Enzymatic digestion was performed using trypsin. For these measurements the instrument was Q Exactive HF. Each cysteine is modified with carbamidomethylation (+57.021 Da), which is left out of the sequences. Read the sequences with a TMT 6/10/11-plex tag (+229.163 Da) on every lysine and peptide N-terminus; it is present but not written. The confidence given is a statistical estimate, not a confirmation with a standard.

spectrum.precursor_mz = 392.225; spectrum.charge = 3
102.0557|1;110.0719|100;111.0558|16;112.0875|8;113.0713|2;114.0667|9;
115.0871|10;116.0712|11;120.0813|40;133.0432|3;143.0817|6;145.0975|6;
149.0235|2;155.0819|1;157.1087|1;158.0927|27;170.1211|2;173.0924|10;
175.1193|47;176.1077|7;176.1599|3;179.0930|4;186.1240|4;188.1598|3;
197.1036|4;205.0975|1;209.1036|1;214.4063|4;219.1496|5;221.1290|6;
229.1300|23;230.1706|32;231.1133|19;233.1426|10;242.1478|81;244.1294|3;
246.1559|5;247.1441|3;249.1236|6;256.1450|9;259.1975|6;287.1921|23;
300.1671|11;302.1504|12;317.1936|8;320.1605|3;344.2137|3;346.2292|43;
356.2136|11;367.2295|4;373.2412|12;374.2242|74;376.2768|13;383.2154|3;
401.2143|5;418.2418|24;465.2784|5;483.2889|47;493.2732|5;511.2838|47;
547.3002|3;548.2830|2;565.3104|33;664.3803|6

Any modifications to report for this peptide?
No modifications to list.

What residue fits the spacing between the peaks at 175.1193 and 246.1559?
The step is 71.0366; alanine (A) has residue mass 71.0371 and matches it.

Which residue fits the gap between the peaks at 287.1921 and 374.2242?
Delta = 87.0321; match: serine (S) (residue mass 87.0320).

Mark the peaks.
110.0719 → immonium H
374.2242 → b2
511.2838 → b3
483.2889 → a3
175.1193 → y1
346.2292 → a2
120.0813 → immonium F
565.3104 → y5
230.1706 → whole tag
158.0927 → y1-NH3
418.2418 → y4
287.1921 → b1
229.1300 → y2-NH3
231.1133 → FT-H2O internal
302.1504 → FTA-H2O internal
300.1671 → y3-NH3
356.2136 → b2-H2O
115.0871 → AA-CO internal
173.0924 → TA internal
256.1450 → b3++
112.0875 → immonium R-NH3
317.1936 → y3
259.1975 → a1
664.3803 → y6
249.1236 → FT internal
145.0975 → TA-CO internal
221.1290 → FT-CO internal
143.0817 → AA internal
219.1496 → VF-CO internal
493.2732 → b3-H2O
246.1559 → y2
244.1294 → TAA internal
547.3002 → y5-H2O
247.1441 → VF internal
320.1605 → FTA internal
548.2830 → y5-NH3
157.1087 → y1-H2O
155.0819 → TA-H2O internal

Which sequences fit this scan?
1. GSHVFTAAR, probability 0.99

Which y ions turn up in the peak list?
y1, y2, y3, y4, y5 and y6.

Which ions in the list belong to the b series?
b1, b2 and b3.

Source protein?
Lupus La protein homolog (Ssb, P32067), residues 341 to 349.